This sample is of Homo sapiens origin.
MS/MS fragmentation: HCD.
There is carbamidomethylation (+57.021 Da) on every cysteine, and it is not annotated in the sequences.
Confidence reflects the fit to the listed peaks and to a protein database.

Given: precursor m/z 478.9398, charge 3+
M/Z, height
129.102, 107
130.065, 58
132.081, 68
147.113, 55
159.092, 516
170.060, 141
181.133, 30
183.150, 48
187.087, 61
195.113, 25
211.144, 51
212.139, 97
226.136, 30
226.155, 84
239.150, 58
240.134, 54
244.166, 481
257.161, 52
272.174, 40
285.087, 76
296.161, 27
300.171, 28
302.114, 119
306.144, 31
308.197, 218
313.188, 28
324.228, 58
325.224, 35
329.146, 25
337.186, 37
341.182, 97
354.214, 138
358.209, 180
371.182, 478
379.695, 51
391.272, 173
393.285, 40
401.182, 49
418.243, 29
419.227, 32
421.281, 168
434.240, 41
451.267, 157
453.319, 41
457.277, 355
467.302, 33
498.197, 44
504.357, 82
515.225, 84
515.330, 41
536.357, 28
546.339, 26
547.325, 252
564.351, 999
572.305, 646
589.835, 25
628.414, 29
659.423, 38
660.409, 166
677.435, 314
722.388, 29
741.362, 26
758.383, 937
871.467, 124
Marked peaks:
mz,ion
147.113,y1
244.166,y2
358.209,y3
457.277,y4
572.305,y5
758.383,y6
379.695,y6++
871.467,y7
589.835,y10++
257.161,b2
354.214,b3
451.267,b4
226.136,b4++
564.351,b5
677.435,b6
129.102,y1-H2O
226.155,y2-H2O
341.182,y3-NH3
741.362,y6-NH3
371.182,y6-NH3++
239.150,b2-H2O
240.134,b2-NH3
337.186,b3-NH3
434.240,b4-NH3
546.339,b5-H2O
547.325,b5-NH3
659.423,b6-H2O
660.409,b6-NH3
536.357,a5
183.150,internal PL-CO
195.113,internal PP
211.144,internal PL
272.174,internal IW-CO
300.171,internal IW
302.114,internal WD
308.197,internal PPL
324.228,internal PLI
329.146,internal DVN
401.182,internal WDV
421.281,internal PPLI
515.225,internal WDVN
722.388,internal PPLIWD
159.092,Imm-W
Peptide call: KQPPLIWDVNPK, 99%
Chemical formula: C68H107N17O17; Explained intensity: 86%; Bond coverage: 10 of 11; Measured neutral mass: 1433.798 Da; Order not shown by the fragments: K1-Q2